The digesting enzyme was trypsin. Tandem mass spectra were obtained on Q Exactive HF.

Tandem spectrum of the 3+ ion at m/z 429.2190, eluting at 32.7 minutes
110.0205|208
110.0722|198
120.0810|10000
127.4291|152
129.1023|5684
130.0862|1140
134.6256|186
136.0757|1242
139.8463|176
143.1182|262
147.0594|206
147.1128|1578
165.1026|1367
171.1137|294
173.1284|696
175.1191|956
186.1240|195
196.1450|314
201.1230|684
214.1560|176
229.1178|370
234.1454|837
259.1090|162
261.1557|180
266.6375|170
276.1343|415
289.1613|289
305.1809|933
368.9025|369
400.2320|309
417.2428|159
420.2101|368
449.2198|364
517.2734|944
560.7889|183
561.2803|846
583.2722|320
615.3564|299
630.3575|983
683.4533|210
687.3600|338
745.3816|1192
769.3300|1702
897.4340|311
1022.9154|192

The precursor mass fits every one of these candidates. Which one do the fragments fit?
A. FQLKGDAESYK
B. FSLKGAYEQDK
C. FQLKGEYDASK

C, sequence FQLKGEYDASK.

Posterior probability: 99%
Peak identities: 120.0810 immonium F | 129.1023 y1-H2O | 130.0862 y1-NH3 | 136.0757 immonium Y | 147.1128 y1 | 186.1240 internal-KG | 234.1454 y2 | 259.1090 b2-NH3 | 276.1343 b2 | 305.1809 y3 | 420.2101 y4 | 449.2198 y8^2 | 560.7889 y10-H2O^2 | 561.2803 y10-NH3^2 | 583.2722 y5 | 769.3300 y7 | 897.4340 y8